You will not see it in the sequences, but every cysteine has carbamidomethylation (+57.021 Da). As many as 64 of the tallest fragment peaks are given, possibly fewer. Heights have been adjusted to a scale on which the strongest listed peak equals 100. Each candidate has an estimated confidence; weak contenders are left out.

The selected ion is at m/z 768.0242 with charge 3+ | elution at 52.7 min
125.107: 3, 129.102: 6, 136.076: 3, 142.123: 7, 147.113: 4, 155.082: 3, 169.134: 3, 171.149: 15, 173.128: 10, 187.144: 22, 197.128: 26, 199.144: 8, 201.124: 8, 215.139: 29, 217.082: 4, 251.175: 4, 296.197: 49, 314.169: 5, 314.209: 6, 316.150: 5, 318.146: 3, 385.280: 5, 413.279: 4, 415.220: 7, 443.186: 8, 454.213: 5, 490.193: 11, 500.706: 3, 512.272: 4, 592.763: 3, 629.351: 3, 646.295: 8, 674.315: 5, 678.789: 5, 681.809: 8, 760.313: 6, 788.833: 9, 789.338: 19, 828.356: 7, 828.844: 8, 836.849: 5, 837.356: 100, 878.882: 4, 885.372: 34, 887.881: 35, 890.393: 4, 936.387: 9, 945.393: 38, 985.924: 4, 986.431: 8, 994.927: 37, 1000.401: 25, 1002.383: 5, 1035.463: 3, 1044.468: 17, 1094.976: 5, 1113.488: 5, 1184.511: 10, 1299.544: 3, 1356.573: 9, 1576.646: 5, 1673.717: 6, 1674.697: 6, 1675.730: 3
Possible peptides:
- LTVVDTPGYGDAIN[Deamidated]CRDCFK: 0.99
Explained intensity: 88% | Cleavages seen: 16 of 19 | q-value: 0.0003
Fragment assignments: 837.356 (y14 2+); 296.197 (b3-H2O); 945.393 (y16 2+); 994.927 (y17 2+); 887.881 (y15 2+); 885.372 (y6); 215.139 (b2); 197.128 (b2-H2O); 1000.401 (y7); 187.144 (a2); 1044.468 (y18 2+); 171.149 (VV-CO internal); 490.193 (PGYGD internal); 1184.511 (y9); 173.128 (TV-CO internal); 936.387 (y16-H2O 2+); 788.833 (y13 2+); 1356.573 (y11); 986.431 (y17-NH3 2+); 201.124 (TV internal); 443.186 (y6 2+); 828.844 (y14-NH3 2+); 199.144 (VV internal); 828.356 (y14-H2O 2+); 415.220 (TVVD internal); 129.102 (y1-H2O); 760.313 (y12 2+); 314.209 (b3); 1673.717 (y14); 454.213 (y3); 385.280 (a4); 314.169 (VVD internal); 1094.976 (y19 2+); 316.150 (VDT internal); 1113.488 (y8); 678.789 (y11 2+); 1576.646 (y13); 147.113 (y1); 217.082 (DT internal); 413.279 (b4); 985.924 (y17-H2O 2+); 878.882 (y15-H2O 2+); 629.351 (b6); 155.082 (PG internal); 318.146 (PGY internal); 1299.544 (y10); 1035.463 (y18-H2O 2+); 592.763 (y9 2+); 136.076 (Imm-Y); 500.706 (y7 2+)

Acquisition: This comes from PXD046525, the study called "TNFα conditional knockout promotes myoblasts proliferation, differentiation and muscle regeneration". The sample comes from Mus musculus. Recorded for this sample: material: primary myoblasts; genotype: floxed control (Tnf flox); time: 2 days differentiation; extract: nuclear protein fraction. The protease used was trypsin. Acquisition details: instrument Orbitrap Exploris 480, fragmentation HCD.